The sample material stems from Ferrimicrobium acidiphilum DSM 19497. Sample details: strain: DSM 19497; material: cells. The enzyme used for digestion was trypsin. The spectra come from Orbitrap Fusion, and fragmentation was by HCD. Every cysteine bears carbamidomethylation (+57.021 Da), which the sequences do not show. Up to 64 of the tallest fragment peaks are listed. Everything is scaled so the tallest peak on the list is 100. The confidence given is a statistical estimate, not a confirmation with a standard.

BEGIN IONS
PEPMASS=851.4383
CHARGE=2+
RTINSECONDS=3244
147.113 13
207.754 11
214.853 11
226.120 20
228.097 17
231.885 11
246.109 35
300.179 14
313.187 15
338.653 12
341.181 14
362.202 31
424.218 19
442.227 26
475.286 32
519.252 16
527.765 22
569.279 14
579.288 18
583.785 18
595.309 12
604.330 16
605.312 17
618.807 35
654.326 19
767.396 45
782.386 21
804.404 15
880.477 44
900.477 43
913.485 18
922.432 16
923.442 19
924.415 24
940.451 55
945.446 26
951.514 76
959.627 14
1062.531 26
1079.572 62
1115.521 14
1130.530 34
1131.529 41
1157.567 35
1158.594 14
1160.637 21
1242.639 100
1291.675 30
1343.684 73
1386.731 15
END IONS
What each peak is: 147.11 y1; 362.20 y3; 475.29 y4; 604.33 y5; 767.40 y6; 880.48 y7; 951.51 y8; 1079.57 y9; 1242.64 y10; 1343.68 y11; 246.11 b3; 228.10 b3-H2O; 341.18 b4-H2O; 442.23 b5-H2O; 313.19 int(QAL)
Candidate: SGTLTYQALYELSQK, probability 0.99
PTMs: none; Monoisotopic mass: 1700.8621 Da; Error: -0.0 ppm; Bonds covered: 11 of 14; Source protein: Succinate--CoA ligase [ADP-forming] subunit alpha (sucD, A0A0D8FSZ0); Neutral mass: 1700.862 Da